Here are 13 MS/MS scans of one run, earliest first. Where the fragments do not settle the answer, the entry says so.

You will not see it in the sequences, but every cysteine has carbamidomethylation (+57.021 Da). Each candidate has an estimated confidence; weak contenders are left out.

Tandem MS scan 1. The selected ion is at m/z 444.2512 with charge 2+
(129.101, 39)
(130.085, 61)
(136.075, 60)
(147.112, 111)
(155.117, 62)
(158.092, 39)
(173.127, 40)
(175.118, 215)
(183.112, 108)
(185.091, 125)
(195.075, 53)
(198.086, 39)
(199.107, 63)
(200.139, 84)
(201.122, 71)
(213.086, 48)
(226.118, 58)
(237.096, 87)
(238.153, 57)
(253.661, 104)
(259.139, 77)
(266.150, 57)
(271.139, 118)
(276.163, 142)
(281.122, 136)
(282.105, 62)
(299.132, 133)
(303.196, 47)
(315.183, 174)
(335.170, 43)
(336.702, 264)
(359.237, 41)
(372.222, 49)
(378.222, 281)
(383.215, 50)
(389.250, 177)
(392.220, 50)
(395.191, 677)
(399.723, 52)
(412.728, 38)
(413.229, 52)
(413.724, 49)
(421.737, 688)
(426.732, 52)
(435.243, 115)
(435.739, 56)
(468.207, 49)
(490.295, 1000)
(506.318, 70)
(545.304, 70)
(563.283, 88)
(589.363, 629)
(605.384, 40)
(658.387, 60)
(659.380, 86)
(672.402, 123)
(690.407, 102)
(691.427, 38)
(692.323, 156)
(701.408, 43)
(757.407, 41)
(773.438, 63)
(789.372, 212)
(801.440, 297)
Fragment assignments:
- 175.118: y1 +R
- 276.163: y2 +T
- 389.250: y3 +L
- 490.295: y4 +T
- 589.363: y5 +V
- 672.402: y6 +T[Dehydrated]
- 336.702: y6(2+)
- 773.438: y7 +T
- 299.132: b3 +NTT[Dehydrated]
- 158.092: y1-17
- 259.139: y2-17
- 372.222: y3-17
- 378.222: y7-18(2+)
- 198.086: b2-18
- 281.122: b3-18
- 282.105: b3-17
- 271.139: a3
- 435.243: parent-18(2+)
- 435.739: parent-17(2+)
- 155.117: internal T[Dehydrated]V-28
- 173.127: internal VT-28
- 183.112: internal T[Dehydrated]V
- 185.091: internal TT[Dehydrated]
- 201.122: internal VT
Top hit: NTT[Dehydrated]VTLTR - 0.55 or NT[Dehydrated]TVTLTR - 0.35

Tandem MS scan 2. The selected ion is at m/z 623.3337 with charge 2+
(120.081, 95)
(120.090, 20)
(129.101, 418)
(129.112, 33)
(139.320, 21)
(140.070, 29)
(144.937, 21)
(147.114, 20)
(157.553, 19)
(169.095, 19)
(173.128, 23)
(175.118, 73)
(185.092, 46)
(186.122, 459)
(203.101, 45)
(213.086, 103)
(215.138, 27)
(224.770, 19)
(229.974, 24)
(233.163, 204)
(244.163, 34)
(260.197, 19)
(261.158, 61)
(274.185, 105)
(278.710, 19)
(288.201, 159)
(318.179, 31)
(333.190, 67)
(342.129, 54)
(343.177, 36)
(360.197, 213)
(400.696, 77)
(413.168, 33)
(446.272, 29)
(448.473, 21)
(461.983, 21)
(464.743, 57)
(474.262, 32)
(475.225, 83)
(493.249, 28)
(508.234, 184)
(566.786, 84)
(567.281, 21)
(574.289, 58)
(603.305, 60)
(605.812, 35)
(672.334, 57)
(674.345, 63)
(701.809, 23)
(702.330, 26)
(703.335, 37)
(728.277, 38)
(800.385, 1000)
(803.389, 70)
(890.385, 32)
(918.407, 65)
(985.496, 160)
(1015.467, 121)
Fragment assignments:
- 175.118: y1 +R
- 360.197: y3 +GQ
- 475.225: y4 +N[Deamidated]
- 574.289: y5 +V
- 703.335: y6 +E
- 800.385: y7 +P
- 400.696: y7(2+)
- 464.743: y8(2+) +K
- 985.496: y9 +G
- 493.249: y9(2+)
- 566.786: y10(2+) +F
- 261.158: b2 +LF
- 318.179: b3 +G
- 446.272: b4 +K
- 233.163: a2
- 186.122: internal GK
- 333.190: internal FGK
- 120.081: imm F
- 129.112: imm R
Top hit: LFGKPEVN[Deamidated]GQR - 0.99
Mods: deamidation on N8
Backbone bonds with an ion: 9 of 10
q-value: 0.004
Order taken from the database: G9-Q10

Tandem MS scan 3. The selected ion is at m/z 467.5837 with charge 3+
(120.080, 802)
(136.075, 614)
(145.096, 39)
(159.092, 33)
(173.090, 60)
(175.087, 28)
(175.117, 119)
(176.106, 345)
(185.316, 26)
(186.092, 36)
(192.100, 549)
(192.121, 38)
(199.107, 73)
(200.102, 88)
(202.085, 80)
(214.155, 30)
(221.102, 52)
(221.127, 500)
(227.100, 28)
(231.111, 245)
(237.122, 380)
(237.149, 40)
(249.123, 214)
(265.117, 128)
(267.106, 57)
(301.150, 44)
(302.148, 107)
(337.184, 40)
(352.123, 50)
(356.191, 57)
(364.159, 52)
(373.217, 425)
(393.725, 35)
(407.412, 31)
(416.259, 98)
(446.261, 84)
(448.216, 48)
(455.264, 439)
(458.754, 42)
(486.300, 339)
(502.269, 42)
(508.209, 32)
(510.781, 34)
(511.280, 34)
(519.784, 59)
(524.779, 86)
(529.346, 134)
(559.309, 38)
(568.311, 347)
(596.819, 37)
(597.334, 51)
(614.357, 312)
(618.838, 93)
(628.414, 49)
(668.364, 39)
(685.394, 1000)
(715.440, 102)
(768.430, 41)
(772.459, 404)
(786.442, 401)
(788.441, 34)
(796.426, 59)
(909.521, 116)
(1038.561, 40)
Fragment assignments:
- 175.117: y1 +R
- 416.259: y3 +QI
- 529.346: y4 +L
- 628.414: y5 +V
- 715.440: y6 +S
- 772.459: y7 +G
- 909.521: y8 +H
- 455.264: y8(2+)
- 1038.561: y9 +E
- 519.784: y9(2+)
- 568.311: y10(2+) +P
- 618.838: y11(2+) +T
- 265.117: b2 +YT
- 446.261: y8-18(2+)
- 510.781: y9-18(2+)
- 559.309: y10-18(2+)
- 237.122: a2
- 364.159: internal PEH
- 508.209: internal PEHGS
- 136.075: imm Y
- 511.280: y9-18(2+) 13C
Top hit: YTPEHGSVLQIR isolated at M+1 - 0.99
Mods: none
Backbone bonds with an ion: 10 of 11
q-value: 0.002
Order taken from the database: Q10-I11

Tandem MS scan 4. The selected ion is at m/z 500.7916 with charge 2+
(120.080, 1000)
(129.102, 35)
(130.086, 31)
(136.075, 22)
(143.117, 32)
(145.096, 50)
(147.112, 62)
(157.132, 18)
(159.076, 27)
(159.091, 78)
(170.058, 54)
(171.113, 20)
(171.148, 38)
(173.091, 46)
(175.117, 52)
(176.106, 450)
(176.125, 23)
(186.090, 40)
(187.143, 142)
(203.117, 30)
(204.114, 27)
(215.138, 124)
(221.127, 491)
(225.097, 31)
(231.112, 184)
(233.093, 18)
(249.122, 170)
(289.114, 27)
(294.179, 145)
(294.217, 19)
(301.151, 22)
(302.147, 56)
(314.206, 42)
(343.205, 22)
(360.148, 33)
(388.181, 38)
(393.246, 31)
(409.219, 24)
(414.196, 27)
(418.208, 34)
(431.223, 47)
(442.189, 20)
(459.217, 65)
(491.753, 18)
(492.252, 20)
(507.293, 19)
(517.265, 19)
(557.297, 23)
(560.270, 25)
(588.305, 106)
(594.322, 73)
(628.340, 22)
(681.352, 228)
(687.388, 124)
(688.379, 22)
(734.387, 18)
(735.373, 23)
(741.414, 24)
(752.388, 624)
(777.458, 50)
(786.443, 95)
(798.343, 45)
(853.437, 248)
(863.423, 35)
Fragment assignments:
- 175.117: y1 +R
- 418.208: y4 +GEG
- 517.265: y5 +V
- 588.305: y6 +A
- 687.388: y7 +V
- 786.443: y8 +V
- 215.138: b2 +TL
- 314.206: b3 +V
- 187.143: a2
Top hit: TLVVAVGEGR - 0.65

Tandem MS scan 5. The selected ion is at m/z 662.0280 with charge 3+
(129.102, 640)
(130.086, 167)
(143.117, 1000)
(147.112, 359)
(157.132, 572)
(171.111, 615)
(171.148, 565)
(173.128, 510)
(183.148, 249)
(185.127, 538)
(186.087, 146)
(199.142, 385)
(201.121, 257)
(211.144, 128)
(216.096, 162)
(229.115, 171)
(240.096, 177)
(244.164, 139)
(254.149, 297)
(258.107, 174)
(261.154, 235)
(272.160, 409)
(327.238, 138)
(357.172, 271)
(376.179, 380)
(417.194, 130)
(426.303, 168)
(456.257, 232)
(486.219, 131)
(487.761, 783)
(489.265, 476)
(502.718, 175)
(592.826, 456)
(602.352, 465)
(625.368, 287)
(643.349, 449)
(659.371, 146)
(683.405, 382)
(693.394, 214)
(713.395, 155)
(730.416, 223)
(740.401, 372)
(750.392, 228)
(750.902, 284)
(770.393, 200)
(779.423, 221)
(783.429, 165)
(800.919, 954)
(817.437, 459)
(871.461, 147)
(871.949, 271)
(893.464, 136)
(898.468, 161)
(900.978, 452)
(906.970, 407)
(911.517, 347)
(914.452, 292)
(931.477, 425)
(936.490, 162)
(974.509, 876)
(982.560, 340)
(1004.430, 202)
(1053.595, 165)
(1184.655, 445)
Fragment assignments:
- 147.112: y1 +K
- 489.265: y4 +DQV
- 602.352: y5 +I
- 730.416: y6 +Q
- 817.437: y7 +S
- 931.477: y8 +N
- 871.949: y16(2+)
- 911.517: b8
- 456.257: b8(2+)
- 982.560: b9 +A
- 1053.595: b10 +A
- 129.102: y1-18
- 130.086: y1-17
- 713.395: y6-17
- 914.452: y8-17
Top hit: K[Methyl]VAVEQLEAANSQIDQVK - 0.35 or KVAVE[Methyl]QLEAANSQIDQVK - 0.25 or KVAVEQLE[Methyl]AANSQIDQVK - 0.25

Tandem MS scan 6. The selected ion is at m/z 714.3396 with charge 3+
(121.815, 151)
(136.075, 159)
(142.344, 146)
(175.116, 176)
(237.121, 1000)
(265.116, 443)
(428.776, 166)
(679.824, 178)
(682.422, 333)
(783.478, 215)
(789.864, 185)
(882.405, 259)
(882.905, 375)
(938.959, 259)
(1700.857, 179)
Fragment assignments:
- 175.116: y1 +R
- 682.422: y6
- 783.478: y7 +T
- 679.824: y11(2+)
- 789.864: y13(2+) +GY
- 882.405: y15(2+) +GQ
- 938.959: y16(2+) +I
- 265.116: b2 +TY
- 237.121: a2
- 136.075: imm Y
- 882.905: y15(2+) 13C
Top hit: TYIGQGYYN[Deamidated]CHTPSPILR - 0.85
Mods: deamidation on N9
Backbone bonds with an ion: 7 of 17
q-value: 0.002
Order taken from the database: T1-Y2, G4-Q5, G6-Y7, Y8-H11, P13-L17

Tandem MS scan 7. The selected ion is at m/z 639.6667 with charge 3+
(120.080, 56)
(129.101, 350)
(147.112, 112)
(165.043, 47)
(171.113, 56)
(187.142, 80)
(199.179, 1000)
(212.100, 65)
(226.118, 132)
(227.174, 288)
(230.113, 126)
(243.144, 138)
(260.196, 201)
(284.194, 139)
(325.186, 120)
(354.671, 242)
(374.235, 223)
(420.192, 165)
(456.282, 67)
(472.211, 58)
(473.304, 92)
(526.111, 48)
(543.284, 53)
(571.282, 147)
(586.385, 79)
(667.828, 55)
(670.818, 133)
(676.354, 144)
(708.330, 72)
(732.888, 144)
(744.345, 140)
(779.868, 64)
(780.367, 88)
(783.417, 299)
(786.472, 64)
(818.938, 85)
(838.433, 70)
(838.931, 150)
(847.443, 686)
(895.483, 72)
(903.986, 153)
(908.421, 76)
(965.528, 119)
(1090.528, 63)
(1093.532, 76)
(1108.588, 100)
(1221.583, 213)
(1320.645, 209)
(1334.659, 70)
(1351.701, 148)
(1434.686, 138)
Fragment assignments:
- 147.112: y1 +K
- 260.196: y2 +L
- 965.528: y9
- 472.211: b4
- 571.282: b5 +V
- 708.330: b6 +H
- 354.671: b6(2+)
- 420.192: b7(2+) +M
- 670.818: b12(2+)
- 744.345: b13(2+) +F
- 779.868: b14(2+) +A
- 129.101: y1-18
- 847.443: y8-17
- 543.284: a5
- 284.194: internal AVL
- 120.080: imm F
- 780.367: b14(2+) 13C
Top hit: RGD[Methyl]EVHMLTTGEFAVLK - 0.40 or RGDE[Methyl]VHMLTTGEFAVLK - 0.25 or R[Methyl]GDEVHMLTTGEFAVLK - 0.20

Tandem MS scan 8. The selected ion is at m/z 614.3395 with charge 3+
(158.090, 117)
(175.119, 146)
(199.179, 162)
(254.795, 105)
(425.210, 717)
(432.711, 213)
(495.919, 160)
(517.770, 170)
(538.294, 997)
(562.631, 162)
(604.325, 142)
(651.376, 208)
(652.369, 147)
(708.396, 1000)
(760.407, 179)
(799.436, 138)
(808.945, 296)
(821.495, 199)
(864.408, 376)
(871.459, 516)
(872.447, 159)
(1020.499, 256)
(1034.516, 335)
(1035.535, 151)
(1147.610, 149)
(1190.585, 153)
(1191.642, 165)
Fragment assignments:
- 175.119: y1 +R
- 425.210: y3 +SY
- 538.294: y4 +I
- 651.376: y5 +L
- 708.396: y6 +G
- 799.436: y14(2+)
- 871.459: y16(2+) +GS
- 1020.499: b10
- 158.090: y1-17
Top hit: VGSPERPLS[Dehydrated]DLGLISYR - 0.30 or VGSPE[Dehydrated]RPLSDLGLISYR - 0.30 or VGSPERPLSD[Dehydrated]LGLISYR - 0.25
Protein's organism: Homo sapiens

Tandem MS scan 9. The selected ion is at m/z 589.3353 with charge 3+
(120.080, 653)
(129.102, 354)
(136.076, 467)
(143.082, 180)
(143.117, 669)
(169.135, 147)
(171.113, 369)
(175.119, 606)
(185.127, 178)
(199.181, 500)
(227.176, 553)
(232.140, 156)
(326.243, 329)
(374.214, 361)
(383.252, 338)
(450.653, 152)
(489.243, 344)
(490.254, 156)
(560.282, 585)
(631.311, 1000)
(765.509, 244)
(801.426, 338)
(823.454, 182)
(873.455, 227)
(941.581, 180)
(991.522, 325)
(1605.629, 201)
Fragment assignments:
- 175.119: y1 +R
- 232.140: y2 +G
- 374.214: y4 +AA
- 489.243: y5 +D
- 560.282: y6 +A
- 631.311: y7 +A
- 801.426: y9 +GI
- 227.176: b2 +LI
- 326.243: b3 +V
- 199.181: a2
- 143.082: internal AA
- 143.117: internal IG-28
- 171.113: internal IG
- 185.127: internal IA
Top hit: LIVIGGGINGAGIAADAAGR - 0.90
Mods: none
Backbone bonds with an ion: 9 of 19
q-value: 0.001
Order taken from the database: I4-A11, G12-I13

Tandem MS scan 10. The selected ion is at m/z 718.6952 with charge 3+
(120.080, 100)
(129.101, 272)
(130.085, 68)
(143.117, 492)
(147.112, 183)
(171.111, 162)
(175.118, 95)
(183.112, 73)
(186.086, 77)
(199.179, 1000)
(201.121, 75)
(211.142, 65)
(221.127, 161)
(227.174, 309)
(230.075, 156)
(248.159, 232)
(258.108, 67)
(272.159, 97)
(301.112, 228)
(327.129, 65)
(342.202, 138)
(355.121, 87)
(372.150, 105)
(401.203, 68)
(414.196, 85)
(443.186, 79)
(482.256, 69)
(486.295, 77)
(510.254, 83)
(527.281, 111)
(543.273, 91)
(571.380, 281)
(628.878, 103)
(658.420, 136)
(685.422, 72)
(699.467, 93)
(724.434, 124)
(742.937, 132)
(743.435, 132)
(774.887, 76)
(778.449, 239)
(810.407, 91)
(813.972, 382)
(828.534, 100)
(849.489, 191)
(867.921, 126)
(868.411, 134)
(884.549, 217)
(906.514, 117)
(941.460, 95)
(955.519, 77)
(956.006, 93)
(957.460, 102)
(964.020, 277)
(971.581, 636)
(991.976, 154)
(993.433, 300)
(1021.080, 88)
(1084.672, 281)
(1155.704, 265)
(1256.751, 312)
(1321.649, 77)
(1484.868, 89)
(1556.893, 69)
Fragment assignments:
- 147.112: y1 +K
- 327.129: y5(2+)
- 993.433: y9
- 1321.649: y12 +SLK
- 774.887: y15(2+) +GGI
- 810.407: y16(2+) +A
- 867.921: y17(2+) +D
- 941.460: y18(2+) +F
- 991.976: y19(2+) +T
- 171.111: b2 +GI
- 272.159: b3 +T
- 129.101: y1-18
- 130.085: y1-17
- 143.117: a2
- 120.080: imm F
Top hit: GITFDAGGISLKPAATMDEMK isolated at M+1 - 0.90
Mods: none
Backbone bonds with an ion: 9 of 20
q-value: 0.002
Order taken from the database: G1-I2, G7-I9, S10-K12, P13-T16, M17-M20

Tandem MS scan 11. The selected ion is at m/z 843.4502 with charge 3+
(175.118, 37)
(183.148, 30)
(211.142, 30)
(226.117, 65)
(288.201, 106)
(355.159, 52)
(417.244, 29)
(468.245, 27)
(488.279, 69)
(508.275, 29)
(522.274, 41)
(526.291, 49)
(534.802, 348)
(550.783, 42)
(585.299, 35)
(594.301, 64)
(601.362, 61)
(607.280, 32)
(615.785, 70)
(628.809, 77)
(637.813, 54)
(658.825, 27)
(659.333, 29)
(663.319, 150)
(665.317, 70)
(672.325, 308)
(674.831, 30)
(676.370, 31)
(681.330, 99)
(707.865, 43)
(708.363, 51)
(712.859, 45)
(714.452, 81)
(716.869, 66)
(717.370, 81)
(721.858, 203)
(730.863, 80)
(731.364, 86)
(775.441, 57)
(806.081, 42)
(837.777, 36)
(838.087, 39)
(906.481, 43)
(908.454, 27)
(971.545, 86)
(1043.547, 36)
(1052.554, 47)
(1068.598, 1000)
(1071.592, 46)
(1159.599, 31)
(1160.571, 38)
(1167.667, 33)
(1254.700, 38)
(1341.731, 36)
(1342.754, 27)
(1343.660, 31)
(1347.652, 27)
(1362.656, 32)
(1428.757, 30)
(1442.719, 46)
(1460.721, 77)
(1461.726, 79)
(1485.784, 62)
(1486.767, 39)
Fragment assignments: no assignments
Top hit: no reliable match

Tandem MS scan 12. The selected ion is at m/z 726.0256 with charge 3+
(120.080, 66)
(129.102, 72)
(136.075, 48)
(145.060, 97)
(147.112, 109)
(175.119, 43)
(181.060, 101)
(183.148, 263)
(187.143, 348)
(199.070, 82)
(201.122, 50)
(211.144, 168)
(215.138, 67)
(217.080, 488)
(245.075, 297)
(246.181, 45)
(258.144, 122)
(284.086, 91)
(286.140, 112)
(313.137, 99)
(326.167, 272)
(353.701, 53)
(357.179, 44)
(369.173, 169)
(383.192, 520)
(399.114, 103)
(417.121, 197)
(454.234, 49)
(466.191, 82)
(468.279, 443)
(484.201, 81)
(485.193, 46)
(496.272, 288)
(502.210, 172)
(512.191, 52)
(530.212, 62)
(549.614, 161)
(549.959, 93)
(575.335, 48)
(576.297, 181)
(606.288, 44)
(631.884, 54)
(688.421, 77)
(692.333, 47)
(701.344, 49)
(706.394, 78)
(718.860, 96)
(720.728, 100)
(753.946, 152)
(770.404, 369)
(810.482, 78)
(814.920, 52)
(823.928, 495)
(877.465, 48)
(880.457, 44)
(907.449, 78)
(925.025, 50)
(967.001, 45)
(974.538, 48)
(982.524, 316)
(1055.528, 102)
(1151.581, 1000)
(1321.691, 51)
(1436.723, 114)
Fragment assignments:
- 147.112: y1 +K
- 246.181: y2 +V
- 770.404: y6
- 907.449: y7 +H
- 454.234: y7(2+)
- 1151.581: y9 +PF
- 576.297: y9(2+)
- 1321.691: y11 +GI
- 1436.723: y12 +D
- 718.860: y12(2+)
- 823.928: y14(2+) +PL
- 880.457: y15(2+) +I
- 245.075: b2 +DE
- 417.121: b4 +N[Deamidated]G
- 530.212: b5 +I
- 129.102: y1-18
- 814.920: y14-18(2+)
- 399.114: b4-18
- 512.191: b5-18
- 217.080: a2
- 502.210: a5
- 183.148: internal IP-28
- 201.122: internal TV
- 211.144: internal IP
- 286.140: internal N[Deamidated]GI
- 326.167: internal PLD
- 383.192: internal N[Deamidated]GIP
- 496.272: internal PLDGI
- 120.080: imm F
- 136.075: imm Y
Top hit: DEN[Deamidated]GIPLDGIPFHPYYTVK - 0.90
Mods: deamidation on N3
Backbone bonds with an ion: 10 of 18
Order taken from the database: D1-E2, N3-G4, P6-L7, G9-I10, P11-F12, P14-T17

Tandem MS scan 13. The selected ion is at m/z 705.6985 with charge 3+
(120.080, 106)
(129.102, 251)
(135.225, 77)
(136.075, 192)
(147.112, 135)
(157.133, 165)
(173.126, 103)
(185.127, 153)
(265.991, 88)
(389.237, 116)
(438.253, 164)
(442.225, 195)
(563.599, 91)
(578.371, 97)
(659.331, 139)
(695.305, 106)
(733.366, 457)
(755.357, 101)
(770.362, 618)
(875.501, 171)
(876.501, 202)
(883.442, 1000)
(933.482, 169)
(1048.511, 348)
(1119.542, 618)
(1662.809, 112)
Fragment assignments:
- 147.112: y1 +K
- 389.237: y3 +LE
- 733.366: y6 +SQQ[Deamidated]
- 933.482: y8 +SI
- 1048.511: y9 +D
- 1119.542: y10 +A
- 770.362: b7
- 883.442: b8 +L
- 442.225: b8(2+)
- 129.102: y1-18
- 157.133: internal IA-28
- 185.127: internal IA
Top hit: KPETDAQLIADSISQQ[Deamidated]LEK - 0.45 or KPETDAQLIADSISQ[Deamidated]QLEK - 0.40

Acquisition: Cleavage enzyme: trypsin. MS2 spectra: HCD, acquired on Orbitrap Exploris 480.